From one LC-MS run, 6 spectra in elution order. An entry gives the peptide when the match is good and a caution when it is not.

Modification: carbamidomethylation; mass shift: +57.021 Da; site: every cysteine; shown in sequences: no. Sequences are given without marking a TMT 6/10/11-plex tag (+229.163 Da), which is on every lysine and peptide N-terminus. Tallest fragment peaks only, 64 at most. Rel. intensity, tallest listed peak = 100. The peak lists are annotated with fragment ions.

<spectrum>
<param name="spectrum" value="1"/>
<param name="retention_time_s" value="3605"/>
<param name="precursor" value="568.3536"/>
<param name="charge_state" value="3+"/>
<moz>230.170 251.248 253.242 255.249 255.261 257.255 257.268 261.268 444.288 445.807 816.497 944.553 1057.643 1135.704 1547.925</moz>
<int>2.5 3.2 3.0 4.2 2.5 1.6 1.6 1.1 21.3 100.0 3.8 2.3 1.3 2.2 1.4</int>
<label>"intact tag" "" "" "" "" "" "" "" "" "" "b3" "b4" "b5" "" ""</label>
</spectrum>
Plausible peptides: {"KNDQLAAGAK": "75%"}

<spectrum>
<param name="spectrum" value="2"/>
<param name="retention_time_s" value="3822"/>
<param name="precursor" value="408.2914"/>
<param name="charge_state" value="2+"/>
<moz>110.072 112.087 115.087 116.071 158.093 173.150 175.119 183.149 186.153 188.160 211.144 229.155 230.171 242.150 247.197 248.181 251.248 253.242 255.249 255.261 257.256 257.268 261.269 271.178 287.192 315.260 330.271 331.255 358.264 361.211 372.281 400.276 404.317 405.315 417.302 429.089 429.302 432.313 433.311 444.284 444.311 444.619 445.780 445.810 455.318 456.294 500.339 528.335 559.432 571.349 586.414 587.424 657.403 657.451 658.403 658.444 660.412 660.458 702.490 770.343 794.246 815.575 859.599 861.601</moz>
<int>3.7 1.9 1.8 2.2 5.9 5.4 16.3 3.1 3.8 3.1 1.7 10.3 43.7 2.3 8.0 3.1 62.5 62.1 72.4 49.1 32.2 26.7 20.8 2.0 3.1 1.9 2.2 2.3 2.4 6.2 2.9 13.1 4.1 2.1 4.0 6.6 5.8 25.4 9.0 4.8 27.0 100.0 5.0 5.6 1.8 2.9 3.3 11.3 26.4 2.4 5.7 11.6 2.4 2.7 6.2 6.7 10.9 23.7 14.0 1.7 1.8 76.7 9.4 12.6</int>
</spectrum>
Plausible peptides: no peptide assigned

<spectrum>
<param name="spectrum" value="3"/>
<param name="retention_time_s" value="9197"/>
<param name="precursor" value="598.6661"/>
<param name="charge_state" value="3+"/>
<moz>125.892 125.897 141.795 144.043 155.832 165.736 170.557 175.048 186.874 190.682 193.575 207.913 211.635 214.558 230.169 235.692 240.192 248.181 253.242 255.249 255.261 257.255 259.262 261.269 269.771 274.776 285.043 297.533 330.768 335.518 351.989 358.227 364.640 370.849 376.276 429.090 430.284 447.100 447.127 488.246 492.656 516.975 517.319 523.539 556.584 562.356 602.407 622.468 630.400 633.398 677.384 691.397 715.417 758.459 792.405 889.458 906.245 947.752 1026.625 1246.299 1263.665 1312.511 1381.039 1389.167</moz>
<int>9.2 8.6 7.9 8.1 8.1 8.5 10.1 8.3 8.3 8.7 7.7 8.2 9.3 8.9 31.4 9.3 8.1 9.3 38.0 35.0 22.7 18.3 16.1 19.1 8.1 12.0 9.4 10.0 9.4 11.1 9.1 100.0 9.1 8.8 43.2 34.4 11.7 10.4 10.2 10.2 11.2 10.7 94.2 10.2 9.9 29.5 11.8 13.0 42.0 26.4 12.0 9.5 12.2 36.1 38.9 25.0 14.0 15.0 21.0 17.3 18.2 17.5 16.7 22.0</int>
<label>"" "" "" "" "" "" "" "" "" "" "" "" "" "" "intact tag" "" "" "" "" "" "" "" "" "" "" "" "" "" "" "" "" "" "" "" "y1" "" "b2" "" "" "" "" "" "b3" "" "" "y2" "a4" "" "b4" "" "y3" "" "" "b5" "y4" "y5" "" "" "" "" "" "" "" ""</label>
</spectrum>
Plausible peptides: {"SISLQFPDDWK": "99%"}

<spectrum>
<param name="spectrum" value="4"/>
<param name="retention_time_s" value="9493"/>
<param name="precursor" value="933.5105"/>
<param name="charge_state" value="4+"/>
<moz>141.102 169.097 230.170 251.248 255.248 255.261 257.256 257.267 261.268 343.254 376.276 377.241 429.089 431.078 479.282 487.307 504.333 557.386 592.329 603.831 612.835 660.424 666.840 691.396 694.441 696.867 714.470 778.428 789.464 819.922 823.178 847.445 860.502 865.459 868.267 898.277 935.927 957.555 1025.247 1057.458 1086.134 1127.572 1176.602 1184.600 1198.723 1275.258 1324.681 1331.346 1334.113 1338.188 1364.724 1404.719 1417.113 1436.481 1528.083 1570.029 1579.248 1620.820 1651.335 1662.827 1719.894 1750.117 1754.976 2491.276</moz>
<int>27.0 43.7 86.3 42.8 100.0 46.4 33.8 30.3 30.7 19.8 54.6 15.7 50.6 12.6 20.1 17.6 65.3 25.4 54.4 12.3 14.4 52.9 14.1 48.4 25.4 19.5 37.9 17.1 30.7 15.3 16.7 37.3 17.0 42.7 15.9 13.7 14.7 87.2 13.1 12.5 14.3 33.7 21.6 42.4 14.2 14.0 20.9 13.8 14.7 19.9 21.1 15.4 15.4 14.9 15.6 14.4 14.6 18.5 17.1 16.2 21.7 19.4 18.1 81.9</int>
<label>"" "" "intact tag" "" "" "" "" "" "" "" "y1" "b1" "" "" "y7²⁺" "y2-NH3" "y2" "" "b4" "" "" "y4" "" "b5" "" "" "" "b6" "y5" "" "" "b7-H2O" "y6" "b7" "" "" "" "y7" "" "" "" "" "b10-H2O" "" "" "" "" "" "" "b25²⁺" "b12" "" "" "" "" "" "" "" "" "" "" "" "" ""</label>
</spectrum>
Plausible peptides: {"FSGAVSSLSELGPGTSFRPVLGDPSVPAEGVQK": "90%"}

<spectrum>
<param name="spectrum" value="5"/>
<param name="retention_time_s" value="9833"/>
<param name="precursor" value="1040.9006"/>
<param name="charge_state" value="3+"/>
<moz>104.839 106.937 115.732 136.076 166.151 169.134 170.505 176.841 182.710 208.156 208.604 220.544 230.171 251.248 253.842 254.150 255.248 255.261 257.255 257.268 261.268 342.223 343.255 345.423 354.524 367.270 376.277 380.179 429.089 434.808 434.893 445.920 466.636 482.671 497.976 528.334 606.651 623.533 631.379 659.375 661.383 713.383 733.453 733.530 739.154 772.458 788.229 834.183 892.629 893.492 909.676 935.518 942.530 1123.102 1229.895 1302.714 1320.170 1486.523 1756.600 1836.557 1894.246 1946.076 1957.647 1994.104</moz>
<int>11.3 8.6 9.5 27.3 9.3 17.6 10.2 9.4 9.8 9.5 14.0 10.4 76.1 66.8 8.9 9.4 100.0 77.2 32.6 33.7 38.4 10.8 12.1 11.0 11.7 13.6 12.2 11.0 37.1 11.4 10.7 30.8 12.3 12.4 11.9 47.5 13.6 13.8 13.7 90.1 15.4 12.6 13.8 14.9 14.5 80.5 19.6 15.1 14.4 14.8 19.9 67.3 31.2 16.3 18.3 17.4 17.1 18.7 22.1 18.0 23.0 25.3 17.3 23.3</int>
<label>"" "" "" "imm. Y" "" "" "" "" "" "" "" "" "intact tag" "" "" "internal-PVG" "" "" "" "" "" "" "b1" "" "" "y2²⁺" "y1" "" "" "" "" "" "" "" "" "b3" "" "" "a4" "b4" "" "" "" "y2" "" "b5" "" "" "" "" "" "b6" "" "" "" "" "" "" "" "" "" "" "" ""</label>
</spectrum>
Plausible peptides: {"IANMLYLESPVGVGFSYSDDKK": "85%"}

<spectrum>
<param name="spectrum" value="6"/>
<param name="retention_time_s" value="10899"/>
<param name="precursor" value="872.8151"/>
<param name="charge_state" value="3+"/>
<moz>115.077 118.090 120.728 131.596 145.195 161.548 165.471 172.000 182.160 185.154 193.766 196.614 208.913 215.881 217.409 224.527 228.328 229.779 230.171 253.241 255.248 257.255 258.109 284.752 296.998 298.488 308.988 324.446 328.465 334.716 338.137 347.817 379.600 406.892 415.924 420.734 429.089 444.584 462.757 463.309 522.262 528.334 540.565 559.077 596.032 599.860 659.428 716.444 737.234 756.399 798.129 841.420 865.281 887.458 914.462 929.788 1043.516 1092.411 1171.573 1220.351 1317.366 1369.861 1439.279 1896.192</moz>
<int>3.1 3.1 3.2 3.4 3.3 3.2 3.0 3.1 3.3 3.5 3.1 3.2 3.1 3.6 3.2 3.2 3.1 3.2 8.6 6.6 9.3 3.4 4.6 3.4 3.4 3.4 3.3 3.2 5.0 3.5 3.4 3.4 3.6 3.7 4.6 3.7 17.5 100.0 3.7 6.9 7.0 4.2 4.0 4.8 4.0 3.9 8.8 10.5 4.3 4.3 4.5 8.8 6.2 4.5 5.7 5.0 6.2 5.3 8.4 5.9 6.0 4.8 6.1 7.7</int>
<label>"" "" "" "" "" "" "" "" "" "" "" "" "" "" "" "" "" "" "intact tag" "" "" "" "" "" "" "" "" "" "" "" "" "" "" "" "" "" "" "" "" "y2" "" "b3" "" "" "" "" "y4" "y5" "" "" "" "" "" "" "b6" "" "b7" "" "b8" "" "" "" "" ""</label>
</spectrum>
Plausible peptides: {"ALNEEQEQFLQELVGPVSK": "90%"}

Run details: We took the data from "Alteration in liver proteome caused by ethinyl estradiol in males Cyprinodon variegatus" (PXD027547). Taxon: Cyprinodon variegatus. Recorded for this sample: run type: fraction series; material: liver; sex: male; TMT mix: 5 ethinyl estradiol 100 ng/L pools and 5 solvent control (DMSO) pools; time: 7 days exposure. The protease used was trypsin. The data come from LTQ Orbitrap Elite.